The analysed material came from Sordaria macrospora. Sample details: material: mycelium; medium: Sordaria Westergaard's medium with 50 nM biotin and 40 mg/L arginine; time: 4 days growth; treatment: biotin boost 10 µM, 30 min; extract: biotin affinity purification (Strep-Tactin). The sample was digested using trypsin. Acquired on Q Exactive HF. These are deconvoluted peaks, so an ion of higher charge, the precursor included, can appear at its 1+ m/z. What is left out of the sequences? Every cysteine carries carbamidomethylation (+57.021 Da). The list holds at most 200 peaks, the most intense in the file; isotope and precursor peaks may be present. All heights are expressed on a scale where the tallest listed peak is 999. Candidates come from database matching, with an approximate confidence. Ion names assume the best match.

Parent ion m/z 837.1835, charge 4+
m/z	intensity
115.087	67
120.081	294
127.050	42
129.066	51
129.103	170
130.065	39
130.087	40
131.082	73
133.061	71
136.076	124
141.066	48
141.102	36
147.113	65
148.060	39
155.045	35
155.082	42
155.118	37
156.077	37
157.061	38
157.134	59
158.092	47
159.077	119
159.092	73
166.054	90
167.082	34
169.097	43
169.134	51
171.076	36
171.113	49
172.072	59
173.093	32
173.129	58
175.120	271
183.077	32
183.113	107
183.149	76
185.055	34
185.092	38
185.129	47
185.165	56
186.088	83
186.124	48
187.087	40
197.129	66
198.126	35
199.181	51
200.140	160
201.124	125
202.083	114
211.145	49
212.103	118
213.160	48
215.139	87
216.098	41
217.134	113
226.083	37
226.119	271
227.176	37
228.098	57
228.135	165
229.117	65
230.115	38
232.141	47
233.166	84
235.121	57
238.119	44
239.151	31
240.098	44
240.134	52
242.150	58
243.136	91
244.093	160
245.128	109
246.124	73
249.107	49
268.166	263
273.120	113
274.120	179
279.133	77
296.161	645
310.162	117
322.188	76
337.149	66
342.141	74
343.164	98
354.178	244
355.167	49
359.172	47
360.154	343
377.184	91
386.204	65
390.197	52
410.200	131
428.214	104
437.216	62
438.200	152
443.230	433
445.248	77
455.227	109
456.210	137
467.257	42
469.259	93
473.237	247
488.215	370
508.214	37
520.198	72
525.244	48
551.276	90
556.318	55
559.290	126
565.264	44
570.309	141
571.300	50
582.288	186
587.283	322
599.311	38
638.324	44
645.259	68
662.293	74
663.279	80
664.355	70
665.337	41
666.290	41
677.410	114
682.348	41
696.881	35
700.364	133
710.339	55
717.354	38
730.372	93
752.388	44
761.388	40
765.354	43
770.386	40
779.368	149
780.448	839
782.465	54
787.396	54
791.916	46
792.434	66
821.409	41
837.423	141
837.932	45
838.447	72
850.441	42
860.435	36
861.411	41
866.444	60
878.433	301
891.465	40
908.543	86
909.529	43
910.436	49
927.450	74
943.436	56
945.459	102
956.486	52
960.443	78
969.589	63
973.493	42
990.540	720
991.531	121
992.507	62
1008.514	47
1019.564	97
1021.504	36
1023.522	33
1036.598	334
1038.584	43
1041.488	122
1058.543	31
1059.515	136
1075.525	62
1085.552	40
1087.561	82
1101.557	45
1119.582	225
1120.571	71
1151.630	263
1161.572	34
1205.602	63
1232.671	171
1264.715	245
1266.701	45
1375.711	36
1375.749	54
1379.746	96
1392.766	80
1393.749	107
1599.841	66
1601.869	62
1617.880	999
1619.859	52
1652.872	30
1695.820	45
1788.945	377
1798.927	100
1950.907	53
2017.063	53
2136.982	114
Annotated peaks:
m/z 175.120: y1 +R
m/z 322.188: y2 +F
m/z 469.259: y3 +F
m/z 570.309: y4 +T
m/z 780.448: y6 +PI
m/z 908.543: y7 +K
m/z 1036.598: y8 +Q
m/z 1151.630: y9 +D
m/z 1264.715: y10 +L
m/z 1392.766: y11 +Q
m/z 696.881: y11++
m/z 1617.880: y13 +PQ
m/z 1788.945: y15 +GN
m/z 1087.561: y19++
m/z 159.077: b2 +GT
m/z 360.154: b4 +SN
m/z 473.237: b5 +L
m/z 717.354: b7 +PF
m/z 960.443: b9 +DQ
m/z 1059.515: b10 +V
m/z 158.092: y1-NH3
m/z 1019.564: y8-NH3
m/z 1375.749: y11-NH3
m/z 1379.746: y24-H2O++
m/z 141.066: b2-H2O
m/z 228.098: b3-H2O
m/z 342.141: b4-H2O
m/z 455.227: b5-H2O
m/z 456.210: b5-NH3
m/z 1041.488: b10-H2O
m/z 131.082: a2
m/z 273.120: SAN internal
m/z 343.164: DQV internal
m/z 354.178: PQQ internal
m/z 386.204: ISAN internal
m/z 488.215: PFDQ internal
m/z 582.288: PQQLD internal
m/z 587.283: PFDQV internal
m/z 120.081: immonium F
Candidates, best first:
1. GTSNLPFDQVISANIGNPQQLDQKPITFFR - confident
PTMs: none | Share of listed intensity explained: 37% | Source protein: Glutamate pyruvate transaminase (SMACR_06144, A0A8S8ZJI5) | Taxon: Sordaria macrospora | Precursor neutral mass: 3344.705 Da